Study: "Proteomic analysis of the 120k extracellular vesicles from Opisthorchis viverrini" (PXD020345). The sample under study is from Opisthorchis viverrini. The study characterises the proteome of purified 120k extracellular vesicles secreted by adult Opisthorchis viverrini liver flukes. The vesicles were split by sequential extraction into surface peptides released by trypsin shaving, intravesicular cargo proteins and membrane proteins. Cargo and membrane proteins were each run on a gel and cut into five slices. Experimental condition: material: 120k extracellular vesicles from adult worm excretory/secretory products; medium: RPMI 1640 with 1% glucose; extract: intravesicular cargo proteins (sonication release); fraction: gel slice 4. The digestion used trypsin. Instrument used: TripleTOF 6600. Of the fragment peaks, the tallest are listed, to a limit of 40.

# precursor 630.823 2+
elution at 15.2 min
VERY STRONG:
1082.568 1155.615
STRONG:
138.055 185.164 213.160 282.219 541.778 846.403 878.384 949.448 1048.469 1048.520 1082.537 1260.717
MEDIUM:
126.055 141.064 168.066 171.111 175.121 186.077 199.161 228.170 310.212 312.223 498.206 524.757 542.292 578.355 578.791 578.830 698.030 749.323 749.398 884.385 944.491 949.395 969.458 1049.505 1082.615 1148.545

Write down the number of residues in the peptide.
11 residues.

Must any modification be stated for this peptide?
Nope.

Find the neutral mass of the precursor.
1259.631 Da, i.e. (m/z − 1.00728) × 2.

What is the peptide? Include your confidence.
IVVAEENETTR
Reliability: confident
Also possible: none

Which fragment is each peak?
mz,ion
175.121,y1
749.323,y6
878.384,y7
949.448,y8
1048.469,y9
524.757,y9++
213.160,b2
312.223,b3
185.164,a2

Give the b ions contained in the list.
b2 and b3.